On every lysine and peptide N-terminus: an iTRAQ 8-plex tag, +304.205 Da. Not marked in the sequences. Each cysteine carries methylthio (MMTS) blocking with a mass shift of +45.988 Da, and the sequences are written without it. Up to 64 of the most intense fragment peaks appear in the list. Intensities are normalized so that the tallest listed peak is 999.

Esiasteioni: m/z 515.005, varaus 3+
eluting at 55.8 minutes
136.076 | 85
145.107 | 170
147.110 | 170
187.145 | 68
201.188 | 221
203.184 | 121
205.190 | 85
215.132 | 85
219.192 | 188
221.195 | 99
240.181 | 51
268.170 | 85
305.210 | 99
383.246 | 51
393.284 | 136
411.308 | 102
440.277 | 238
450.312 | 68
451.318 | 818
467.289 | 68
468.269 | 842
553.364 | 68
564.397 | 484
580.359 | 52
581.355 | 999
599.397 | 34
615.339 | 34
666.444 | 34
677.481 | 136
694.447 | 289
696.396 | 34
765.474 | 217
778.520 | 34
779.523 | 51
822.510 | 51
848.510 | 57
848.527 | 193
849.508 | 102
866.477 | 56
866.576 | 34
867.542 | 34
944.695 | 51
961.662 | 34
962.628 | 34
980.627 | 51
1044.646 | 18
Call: YILATLLK (0.99)
Modifications: only the fixed ones
Formula: C60[13C]14H127N15[15N]2O17
Calculated monoisotopic mass: 1542.0006 Da
Intensity explained: 63%
Bonds covered: 7 of 7
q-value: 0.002
Protein match: Aspartate--tRNA ligase, mitochondrial (DARS2, Q6PI48)
Protein positions: 551-558
Organism: Homo sapiens
Observed mass: 1541.993 Da
Ions assigned: 136.076 = immonium Y; 305.210 = intact tag; 440.277 = a1; 451.318 = y1; 468.269 = b1; 553.364 = a2; 564.397 = y2; 581.355 = b2; 666.444 = a3; 677.481 = y3; 694.447 = b3; 765.474 = b4; 778.520 = y4; 848.510 = b5-H2O; 962.628 = y6

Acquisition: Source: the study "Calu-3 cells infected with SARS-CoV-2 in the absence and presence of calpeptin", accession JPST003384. Taxon: Homo sapiens. Recorded for this sample: strain: Calu-3; material: cells. Enzymatic digestion was performed using trypsin. Acquisition was done on TripleTOF 5600.